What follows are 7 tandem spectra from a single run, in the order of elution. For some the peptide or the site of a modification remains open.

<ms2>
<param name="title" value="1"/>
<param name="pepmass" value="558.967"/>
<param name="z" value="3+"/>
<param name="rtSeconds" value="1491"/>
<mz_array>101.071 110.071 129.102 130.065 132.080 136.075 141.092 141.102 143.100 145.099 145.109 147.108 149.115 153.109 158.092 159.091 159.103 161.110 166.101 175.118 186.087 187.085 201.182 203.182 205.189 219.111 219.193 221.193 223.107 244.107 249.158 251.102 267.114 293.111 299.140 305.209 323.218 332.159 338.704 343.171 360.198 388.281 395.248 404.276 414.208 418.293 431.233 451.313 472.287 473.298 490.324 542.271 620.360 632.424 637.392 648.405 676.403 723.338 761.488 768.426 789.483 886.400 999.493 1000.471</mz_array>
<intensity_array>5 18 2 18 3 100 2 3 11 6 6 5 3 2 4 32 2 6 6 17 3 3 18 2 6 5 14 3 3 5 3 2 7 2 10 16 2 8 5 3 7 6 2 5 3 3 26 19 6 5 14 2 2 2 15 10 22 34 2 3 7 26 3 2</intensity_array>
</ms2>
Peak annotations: y1 +R = 175.118, y3 +GQ = 360.198, y4 +A = 431.233, y6 +YE = 723.338, y7 +Y = 886.400, y8 +L = 999.493, b2 +K(+304.21)G = 490.324, b3 +W = 676.403, b3++ = 338.704, b4 +L = 789.483, b4++ = 395.248, y1-NH3 = 158.092, y3-NH3 = 343.171, y4-NH3 = 414.208, y5-H2O = 542.271, b2-NH3 = 473.298, a3 = 648.405, a4 = 761.488, internal GQ = 186.087, internal GW = 244.107, internal YE = 293.111, Q immonium = 101.071, Y immonium = 136.075, W immonium = 159.091, tag ion = 305.209
Best hit: K(+304.21)GWLYYEAGQR
Match probability: 0.65
Lower-ranked matches: (+304.21)-KGWLYYEAGQR [0.25]
These differ only in where the modification sits.
Observed mass: 1673.879 Da

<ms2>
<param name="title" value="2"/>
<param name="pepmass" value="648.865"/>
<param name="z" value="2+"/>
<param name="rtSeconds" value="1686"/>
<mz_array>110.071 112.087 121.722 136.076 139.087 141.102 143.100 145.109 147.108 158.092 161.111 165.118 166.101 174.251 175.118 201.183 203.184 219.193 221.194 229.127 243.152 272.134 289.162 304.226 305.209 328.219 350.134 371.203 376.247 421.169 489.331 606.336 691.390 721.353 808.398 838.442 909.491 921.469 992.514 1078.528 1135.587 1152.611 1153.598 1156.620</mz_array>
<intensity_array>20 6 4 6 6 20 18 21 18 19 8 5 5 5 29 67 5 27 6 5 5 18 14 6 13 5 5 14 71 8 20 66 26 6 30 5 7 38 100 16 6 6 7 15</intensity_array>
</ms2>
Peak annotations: y1 +R = 175.118, y3 +GG = 289.162, y6 +FAV = 606.336, y7 +D = 721.353, y8 +S = 808.398, y9 +I = 921.469, b1 +(+304.21)-A = 376.247, b2 +I = 489.331, b4 +SD = 691.390, b6 +FA = 909.491, y1-NH3 = 158.092, y3-NH3 = 272.134, y4-NH3 = 371.203, internal SDF = 350.134, internal SDFA = 421.169, R-NH3 immonium = 112.087, tag ion = 305.209
Best hit: (+304.21)-AISDFAVGGR
Match probability: 0.99
Observed mass: 1295.715 Da | Order not fixed by the main ion series: F5-A6

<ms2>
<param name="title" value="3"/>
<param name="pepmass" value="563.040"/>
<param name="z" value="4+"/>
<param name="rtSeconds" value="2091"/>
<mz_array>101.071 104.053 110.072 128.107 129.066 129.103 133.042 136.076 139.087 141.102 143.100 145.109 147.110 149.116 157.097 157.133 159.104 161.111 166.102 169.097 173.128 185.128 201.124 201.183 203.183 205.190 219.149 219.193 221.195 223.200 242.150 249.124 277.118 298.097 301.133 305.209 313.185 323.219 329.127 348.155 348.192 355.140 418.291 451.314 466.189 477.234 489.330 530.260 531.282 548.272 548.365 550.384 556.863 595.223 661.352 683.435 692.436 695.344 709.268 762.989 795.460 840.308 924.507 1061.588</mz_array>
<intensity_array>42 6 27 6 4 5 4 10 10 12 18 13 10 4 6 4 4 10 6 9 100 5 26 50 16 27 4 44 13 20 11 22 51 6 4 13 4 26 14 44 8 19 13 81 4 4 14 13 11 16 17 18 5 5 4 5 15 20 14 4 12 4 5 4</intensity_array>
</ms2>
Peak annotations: y1 +K(+304.21) = 451.314, y2 +V = 550.384, y4 +NM = 795.460, y5 +E = 924.507, y6 +H = 1061.588, y6++ = 531.282, y9++ +PAC(+57.02) = 695.344, y11+++ +QA = 530.260, b2 +TV = 201.124, b3 +F = 348.192, b4 +E = 477.234, b5 +A = 548.272, b6 +L = 661.352, a2 = 173.128, internal ALQ = 313.185, internal PAC(+57.02) = 329.127, internal FEA = 348.155, internal PAC(+57.02)HE = 595.223, internal PAC(+57.02)HEN = 709.268, Q immonium = 101.071, M immonium = 104.053, H immonium = 110.072, C(cam) immonium = 133.042, tag ion = 305.209
Best hit: TVFEALQAPAC(+57.02)HENMVK(+304.21)
Match probability: 0.99
Observed mass: 2248.131 Da | Order not fixed by the main ion series: T1-V2, Q7-A8, P9-C11, N14-M15

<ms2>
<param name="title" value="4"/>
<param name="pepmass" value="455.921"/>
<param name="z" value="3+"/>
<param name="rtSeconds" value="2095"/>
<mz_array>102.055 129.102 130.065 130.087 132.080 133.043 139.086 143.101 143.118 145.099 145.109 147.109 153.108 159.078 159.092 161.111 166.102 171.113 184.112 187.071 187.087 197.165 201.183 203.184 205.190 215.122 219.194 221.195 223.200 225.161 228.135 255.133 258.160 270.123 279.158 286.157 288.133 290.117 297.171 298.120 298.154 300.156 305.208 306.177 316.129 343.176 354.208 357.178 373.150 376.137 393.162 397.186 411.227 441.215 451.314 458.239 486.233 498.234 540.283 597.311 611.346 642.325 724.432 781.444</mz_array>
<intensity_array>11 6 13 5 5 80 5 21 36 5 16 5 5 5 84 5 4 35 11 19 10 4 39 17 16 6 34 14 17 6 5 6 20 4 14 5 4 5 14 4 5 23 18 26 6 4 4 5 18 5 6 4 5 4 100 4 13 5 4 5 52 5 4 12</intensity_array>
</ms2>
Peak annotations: y1 +K(+304.21) = 451.314, y2 +C(+57.02) = 611.346, y2++ = 306.177, y3 +L = 724.432, y4 +G = 781.444, b2 +LG = 171.113, b3 +E = 300.156, b4 +W = 486.233, b6 +VG = 642.325, y3-NH3++ = 354.208, a2 = 143.118, a4 = 458.239, internal GE = 187.071, internal WV-CO = 258.160, internal WV = 286.157, internal EW-CO = 288.133, internal EW-H2O = 298.120, internal EW = 316.129, internal WVG = 343.176, internal GEW = 373.150, E immonium = 102.055, C(cam) immonium = 133.043, W immonium = 159.092
Best hit: LGEWVGLC(+57.02)K(+304.21)
Match probability: 0.99
Observed mass: 1364.741 Da | Order not fixed by the main ion series: L1-G2

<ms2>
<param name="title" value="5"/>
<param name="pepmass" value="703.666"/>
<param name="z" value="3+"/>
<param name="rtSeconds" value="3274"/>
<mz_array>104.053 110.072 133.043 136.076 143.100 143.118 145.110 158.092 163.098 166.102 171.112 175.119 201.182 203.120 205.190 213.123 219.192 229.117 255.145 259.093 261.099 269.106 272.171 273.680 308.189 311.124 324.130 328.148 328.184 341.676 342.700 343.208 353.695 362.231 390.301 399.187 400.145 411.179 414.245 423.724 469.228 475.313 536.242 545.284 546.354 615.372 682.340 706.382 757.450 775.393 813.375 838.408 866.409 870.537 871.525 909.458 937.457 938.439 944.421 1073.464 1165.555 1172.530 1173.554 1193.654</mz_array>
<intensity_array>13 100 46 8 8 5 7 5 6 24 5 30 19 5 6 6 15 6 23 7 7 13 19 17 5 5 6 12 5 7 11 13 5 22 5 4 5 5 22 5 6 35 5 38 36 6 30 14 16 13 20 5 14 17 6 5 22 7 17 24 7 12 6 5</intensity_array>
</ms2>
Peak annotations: y1 +R = 175.119, y2 +P = 272.171, y3 +A = 343.208, y4 +A = 414.245, y5 +M = 545.284, y6 +H = 682.340, y6++ = 341.676, y7 +M = 813.375, y8 +M = 944.421, y9 +E = 1073.464, y10 +V = 1172.530, b1 +(+304.21)-G = 362.231, b2 +L = 475.313, b3 +A = 546.354, b4 +C(+57.02) = 706.382, b5 +C(+57.02) = 866.409, b6 +A = 937.457, b8 +VE = 1165.555, y1-NH3 = 158.092, y2-NH3 = 255.145, a6 = 909.458, internal AV-CO = 143.118, internal AV = 171.112, internal VE = 229.117, internal MH = 269.106, internal MMH = 400.145, internal HMAA = 411.179, M immonium = 104.053, H immonium = 110.072, C(cam) immonium = 133.043
Best hit: (+304.21)-GLAC(+57.02)C(+57.02)AVEMMHMAAPR
Match probability: 0.99
Observed mass: 2107.976 Da | Order not fixed by the main ion series: none

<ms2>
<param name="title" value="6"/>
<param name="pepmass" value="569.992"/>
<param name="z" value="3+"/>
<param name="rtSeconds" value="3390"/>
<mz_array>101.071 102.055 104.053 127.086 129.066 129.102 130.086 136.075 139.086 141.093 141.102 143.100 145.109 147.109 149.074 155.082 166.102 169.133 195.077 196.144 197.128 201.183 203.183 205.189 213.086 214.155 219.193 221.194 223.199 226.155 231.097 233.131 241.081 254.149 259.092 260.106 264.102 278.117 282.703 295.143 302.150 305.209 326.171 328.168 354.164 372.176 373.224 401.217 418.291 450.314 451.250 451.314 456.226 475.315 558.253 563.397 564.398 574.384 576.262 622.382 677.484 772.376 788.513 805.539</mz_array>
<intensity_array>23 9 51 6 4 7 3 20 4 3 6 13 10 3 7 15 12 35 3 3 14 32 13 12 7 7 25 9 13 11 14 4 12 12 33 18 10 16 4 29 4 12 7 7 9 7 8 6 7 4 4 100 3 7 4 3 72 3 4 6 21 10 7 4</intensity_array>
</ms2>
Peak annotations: y1 +K(+304.21) = 451.314, y2 +L = 564.398, y2++ = 282.703, y3 +I = 677.484, y4 +Q = 805.539, b2 +EE = 259.092, b3 +I = 372.176, b5 +FG = 576.262, b7 +PV = 772.376, y4-NH3 = 788.513, b2-H2O = 241.081, b3-H2O = 354.164, b5-H2O = 558.253, a1 = 102.055, a2 = 231.097, internal GP-CO = 127.086, internal GP = 155.082, internal PV-CO = 169.133, internal PV = 197.128, internal GPV = 254.149, internal MQ = 260.106, internal FGP = 302.150, internal PVM = 328.168, internal FGPV = 401.217, internal PVMQ = 456.226, Q immonium = 101.071, M immonium = 104.053, tag ion = 305.209
Best hit: EEIFGPVMQILK(+304.21)
Match probability: 0.99
Observed mass: 1706.954 Da | Order not fixed by the main ion series: F4-G5, P6-V7

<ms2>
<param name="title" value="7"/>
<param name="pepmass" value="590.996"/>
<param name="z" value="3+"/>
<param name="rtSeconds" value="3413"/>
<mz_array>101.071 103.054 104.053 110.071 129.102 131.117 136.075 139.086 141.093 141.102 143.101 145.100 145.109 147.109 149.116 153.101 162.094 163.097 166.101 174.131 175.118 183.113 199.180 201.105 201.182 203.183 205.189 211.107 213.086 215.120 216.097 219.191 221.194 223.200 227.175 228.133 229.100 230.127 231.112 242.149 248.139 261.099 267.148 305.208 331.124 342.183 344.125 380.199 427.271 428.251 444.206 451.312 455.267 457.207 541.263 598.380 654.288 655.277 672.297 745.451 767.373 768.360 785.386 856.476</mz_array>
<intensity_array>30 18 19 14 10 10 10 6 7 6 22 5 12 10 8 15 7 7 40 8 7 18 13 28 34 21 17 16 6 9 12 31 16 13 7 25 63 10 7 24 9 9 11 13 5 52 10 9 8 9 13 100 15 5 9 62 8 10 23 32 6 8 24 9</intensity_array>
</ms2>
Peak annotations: y1 +K(+304.21) = 451.312, y2 +F = 598.380, y3 +F = 745.451, b2 +LN = 228.133, b4 +TD = 444.206, b5 +P = 541.263, b6 +M = 672.297, b7 +L = 785.386, y4-NH3 = 856.476, b2-NH3 = 211.107, b6-H2O = 654.288, b6-NH3 = 655.277, b7-H2O = 767.373, b7-NH3 = 768.360, internal NTD = 331.124, internal PML = 342.183, internal DPM = 344.125, internal PMLL = 455.267, internal DPML = 457.207, Q immonium = 101.071, M immonium = 104.053, tag ion = 305.208
Best hit: LNTDPMLLQFFK(+304.21)
Match probability: 0.99
Observed mass: 1769.966 Da | Order not fixed by the main ion series: L1-N2, T3-D4, L8-Q9

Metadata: The peptides come from proteins digested with trypsin. These spectra were measured on Q Exactive.